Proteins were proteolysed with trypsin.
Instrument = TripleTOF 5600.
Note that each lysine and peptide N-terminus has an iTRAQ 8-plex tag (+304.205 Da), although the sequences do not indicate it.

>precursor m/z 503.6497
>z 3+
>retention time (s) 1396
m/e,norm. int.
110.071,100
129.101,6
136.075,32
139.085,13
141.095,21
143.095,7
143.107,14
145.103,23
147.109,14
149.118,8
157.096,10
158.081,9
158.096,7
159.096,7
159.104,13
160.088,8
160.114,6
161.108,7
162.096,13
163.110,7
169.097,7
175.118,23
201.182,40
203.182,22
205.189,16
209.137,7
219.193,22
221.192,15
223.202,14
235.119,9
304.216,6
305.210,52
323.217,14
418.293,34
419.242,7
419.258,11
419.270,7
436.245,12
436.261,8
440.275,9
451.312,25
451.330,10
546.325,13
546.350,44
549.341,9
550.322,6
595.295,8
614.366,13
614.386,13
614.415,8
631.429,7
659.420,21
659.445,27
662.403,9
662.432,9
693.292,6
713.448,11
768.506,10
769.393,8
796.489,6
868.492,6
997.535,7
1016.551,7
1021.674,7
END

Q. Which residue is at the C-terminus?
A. It is lysine (K).

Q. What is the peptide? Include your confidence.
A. IQLHVYK
P(correct): 99%

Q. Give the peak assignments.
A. Imm-H 110.071, Imm-Y 136.075, cleaved tag 305.210, b1 418.293, y1 451.312, y6++ 546.325, b2 546.350, y2 614.386, a3 631.429, b3 659.445, y3 713.448, b4 796.489

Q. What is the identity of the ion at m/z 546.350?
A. The peak at m/z 546.350 comes from b2, that is, the first 2 residues (IQ), charge 1+.

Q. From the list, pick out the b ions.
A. b1, b2, b3 and b4.